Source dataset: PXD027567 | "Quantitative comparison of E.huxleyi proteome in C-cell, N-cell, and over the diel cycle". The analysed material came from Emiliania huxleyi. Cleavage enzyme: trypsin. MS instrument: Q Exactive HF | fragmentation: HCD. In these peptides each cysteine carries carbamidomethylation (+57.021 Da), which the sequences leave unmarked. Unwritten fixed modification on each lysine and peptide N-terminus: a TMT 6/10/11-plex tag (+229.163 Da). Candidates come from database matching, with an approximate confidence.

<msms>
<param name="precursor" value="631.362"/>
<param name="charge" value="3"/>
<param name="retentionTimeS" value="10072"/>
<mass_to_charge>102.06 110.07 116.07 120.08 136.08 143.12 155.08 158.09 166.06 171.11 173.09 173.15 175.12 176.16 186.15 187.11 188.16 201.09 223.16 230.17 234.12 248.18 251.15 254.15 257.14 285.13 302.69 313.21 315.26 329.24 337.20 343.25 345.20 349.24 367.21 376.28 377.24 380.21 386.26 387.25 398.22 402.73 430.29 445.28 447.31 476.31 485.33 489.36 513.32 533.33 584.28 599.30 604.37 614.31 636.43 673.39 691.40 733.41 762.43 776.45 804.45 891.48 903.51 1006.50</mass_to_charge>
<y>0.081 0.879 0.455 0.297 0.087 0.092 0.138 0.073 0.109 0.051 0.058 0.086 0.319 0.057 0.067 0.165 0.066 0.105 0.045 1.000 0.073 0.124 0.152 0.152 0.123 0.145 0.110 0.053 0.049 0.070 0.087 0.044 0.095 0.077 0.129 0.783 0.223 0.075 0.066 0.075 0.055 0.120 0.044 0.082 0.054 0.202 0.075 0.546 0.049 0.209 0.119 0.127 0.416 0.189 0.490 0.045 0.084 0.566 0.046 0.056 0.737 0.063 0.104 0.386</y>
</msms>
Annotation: 376.28: y1 +K, 489.36: y2 +I, 636.43: y3 +F, 387.25: y4²⁺ +H, 377.24: b1 +F, 476.31: b2 +V, 604.37: b3 +Q, 691.40: b4 +S, 762.43: b5 +A, 891.48: b6 +E, 1006.50: b7 +D, 673.39: b4-H2O, 349.24: a1, 398.22: int IHF, 102.06: imm E, 110.07: imm H, 120.08: imm F, 230.17: cleaved tag
Candidates, best first: {"FVQSAEDIHFIK": 0.99}
Modifications: only the fixed ones | Monoisotopic mass: 1891.0609 Da | Cleavages seen: 11 of 11 | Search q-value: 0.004 | Specificity: one end was not made by the enzyme